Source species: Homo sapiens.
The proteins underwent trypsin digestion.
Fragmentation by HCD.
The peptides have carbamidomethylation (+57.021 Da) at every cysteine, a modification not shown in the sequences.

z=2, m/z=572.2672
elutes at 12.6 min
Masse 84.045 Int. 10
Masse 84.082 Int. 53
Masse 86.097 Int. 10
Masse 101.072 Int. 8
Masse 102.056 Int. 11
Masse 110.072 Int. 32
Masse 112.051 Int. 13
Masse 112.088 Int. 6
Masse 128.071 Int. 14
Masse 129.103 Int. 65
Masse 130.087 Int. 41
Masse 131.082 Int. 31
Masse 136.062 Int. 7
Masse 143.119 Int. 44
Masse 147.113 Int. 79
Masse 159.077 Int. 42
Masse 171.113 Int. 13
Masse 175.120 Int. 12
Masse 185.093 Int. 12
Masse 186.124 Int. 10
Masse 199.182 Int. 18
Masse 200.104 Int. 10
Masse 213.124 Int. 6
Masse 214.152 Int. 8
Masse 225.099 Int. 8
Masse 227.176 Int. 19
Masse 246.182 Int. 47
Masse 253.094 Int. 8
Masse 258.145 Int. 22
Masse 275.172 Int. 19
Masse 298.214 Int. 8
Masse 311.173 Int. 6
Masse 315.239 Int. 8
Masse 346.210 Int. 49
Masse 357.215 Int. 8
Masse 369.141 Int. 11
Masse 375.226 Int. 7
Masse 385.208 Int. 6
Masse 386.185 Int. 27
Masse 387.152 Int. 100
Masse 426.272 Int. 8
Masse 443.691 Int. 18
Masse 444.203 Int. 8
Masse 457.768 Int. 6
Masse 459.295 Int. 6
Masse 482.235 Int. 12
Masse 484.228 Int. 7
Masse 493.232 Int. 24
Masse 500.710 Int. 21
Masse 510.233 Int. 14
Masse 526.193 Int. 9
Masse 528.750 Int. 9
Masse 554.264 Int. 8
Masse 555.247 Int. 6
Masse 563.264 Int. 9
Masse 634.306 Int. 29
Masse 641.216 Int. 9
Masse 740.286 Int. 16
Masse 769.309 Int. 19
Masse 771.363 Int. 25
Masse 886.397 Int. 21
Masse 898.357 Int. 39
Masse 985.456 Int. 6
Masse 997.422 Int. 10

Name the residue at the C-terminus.
Lysine, i.e. K.

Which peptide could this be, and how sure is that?
SAVDHGSDEVK (confidence 99%)

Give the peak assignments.
147.113 (y1), 246.182 (y2), 375.226 (y3), 634.306 (y6), 771.363 (y7), 386.185 (y7²⁺), 886.397 (y8), 443.691 (y8²⁺), 985.456 (y9), 493.232 (y9²⁺), 528.750 (y10²⁺), 159.077 (b2), 258.145 (b3), 510.233 (b5), 769.309 (b8), 898.357 (b9), 997.422 (b10), 129.103 (y1-H2O), 130.087 (y1-NH3), 357.215 (y3-H2O), 484.228 (y9-H2O²⁺), 131.082 (a2), 482.235 (a5), 563.264 (precursor-H2O²⁺), 143.119 (int AV-CO), 171.113 (int AV), 225.099 (int DH-CO), 253.094 (int DH), 84.045 (immonium E-H2O), 84.082 (immonium K-NH3), 102.056 (immonium E), 110.072 (immonium H)

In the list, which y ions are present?
y1, y2, y3, y6, y7, y8, y9 and y10.